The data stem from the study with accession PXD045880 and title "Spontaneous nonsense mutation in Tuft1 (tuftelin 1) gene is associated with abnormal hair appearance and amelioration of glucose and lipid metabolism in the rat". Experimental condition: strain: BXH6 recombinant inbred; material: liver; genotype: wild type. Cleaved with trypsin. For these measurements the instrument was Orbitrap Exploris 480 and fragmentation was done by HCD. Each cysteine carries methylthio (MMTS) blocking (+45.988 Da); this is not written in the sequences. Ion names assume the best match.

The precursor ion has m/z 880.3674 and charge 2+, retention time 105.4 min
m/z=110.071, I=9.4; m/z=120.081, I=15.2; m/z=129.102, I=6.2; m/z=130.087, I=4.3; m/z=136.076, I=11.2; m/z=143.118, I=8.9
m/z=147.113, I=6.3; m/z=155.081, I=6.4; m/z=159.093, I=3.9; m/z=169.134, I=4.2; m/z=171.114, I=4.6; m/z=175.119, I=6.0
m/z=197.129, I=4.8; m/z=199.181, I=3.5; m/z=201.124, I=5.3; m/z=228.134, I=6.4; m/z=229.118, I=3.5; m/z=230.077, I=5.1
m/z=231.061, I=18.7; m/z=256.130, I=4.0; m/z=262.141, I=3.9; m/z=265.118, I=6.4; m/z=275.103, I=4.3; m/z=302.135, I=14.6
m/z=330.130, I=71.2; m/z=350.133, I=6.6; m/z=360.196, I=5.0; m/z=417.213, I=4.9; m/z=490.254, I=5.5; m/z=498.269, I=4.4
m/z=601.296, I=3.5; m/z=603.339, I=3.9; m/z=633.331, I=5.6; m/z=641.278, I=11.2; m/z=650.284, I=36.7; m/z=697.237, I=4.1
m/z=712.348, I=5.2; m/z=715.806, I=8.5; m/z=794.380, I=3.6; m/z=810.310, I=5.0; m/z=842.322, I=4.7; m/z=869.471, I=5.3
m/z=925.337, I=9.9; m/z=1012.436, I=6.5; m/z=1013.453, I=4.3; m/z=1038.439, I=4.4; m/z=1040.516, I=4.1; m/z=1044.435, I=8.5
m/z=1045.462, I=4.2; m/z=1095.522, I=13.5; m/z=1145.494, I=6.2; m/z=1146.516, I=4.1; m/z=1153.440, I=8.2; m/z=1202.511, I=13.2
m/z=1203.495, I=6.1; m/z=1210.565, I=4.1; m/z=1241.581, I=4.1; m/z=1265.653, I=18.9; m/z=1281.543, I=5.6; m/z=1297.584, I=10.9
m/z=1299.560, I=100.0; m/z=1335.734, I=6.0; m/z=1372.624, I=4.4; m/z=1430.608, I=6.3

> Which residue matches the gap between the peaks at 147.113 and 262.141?
The gap is 115.028, which matches aspartate (D), residue mass 115.027.

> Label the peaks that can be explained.
y1 +K at 147.113; y2 +D at 262.141; y4 +DL at 490.254; y5 +I at 603.339; y8 +YCE at 1044.435; y9 +T at 1145.494; y10 +G at 1202.511; y11 +P at 1299.560; y11 2+ at 650.284; y12 +M at 1430.608; y12 2+ at 715.806; b2 +DD at 231.061; b3 +V at 330.130; y1-H2O at 129.102; y1-NH3 at 130.087; y11-H2O at 1281.543; y11-H2O 2+ at 641.278; a3 at 302.135; internal-PG at 155.081; internal-ID-CO at 201.124; internal-ID at 229.118; internal-PGT at 256.130; internal-TY at 265.118; internal-PGTYCE at 697.237; Imm-Y at 136.076

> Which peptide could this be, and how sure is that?
1. DDVMPGTYCEIDLDK | high, 99%

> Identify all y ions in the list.
y1, y2, y4, y5, y8, y9, y10, y11 and y12.